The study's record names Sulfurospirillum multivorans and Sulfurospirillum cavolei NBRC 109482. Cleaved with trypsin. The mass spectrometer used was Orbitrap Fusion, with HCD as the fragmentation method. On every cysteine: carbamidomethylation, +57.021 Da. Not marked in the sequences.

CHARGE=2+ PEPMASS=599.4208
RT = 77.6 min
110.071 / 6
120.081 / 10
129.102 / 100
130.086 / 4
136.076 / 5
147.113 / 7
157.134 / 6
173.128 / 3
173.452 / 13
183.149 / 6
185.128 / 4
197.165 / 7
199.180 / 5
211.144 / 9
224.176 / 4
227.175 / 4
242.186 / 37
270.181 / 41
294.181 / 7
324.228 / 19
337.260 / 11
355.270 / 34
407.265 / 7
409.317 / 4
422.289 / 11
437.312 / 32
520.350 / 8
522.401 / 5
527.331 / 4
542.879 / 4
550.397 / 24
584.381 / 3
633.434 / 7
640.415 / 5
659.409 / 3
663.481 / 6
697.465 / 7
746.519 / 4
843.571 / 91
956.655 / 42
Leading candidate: IKLPIILIFK, 0.50; else IKLPILLIFK, 0.50
Leucine and isoleucine cannot be told apart here.
Observed mass: 1196.827 Da
Ions assigned under the best match:
110.071 / 6 ?
120.081 / 10 F immonium
129.102 / 100 y1-H2O
130.086 / 4 y1-NH3
136.076 / 5 ?
147.113 / 7 y1
157.134 / 6 ?
173.128 / 3 ?
173.452 / 13 ?
183.149 / 6 internal-LP-CO
185.128 / 4 ?
197.165 / 7 ?
199.180 / 5 internal-II-CO
211.144 / 9 internal-LP
224.176 / 4 b2-H2O
227.175 / 4 internal-II
242.186 / 37 b2
270.181 / 41 ?
294.181 / 7 y2
324.228 / 19 internal-LPI
337.260 / 11 b3-H2O
355.270 / 34 b3
407.265 / 7 y3
409.317 / 4 ?
422.289 / 11 y7²⁺
437.312 / 32 internal-LPII
520.350 / 8 y4
522.401 / 5 ?
527.331 / 4 ?
542.879 / 4 y9²⁺
550.397 / 24 internal-PIILI
584.381 / 3 ?
633.434 / 7 y5
640.415 / 5 ?
659.409 / 3 ?
663.481 / 6 ?
697.465 / 7 internal-PIILIF
746.519 / 4 y6
843.571 / 91 y7
956.655 / 42 y8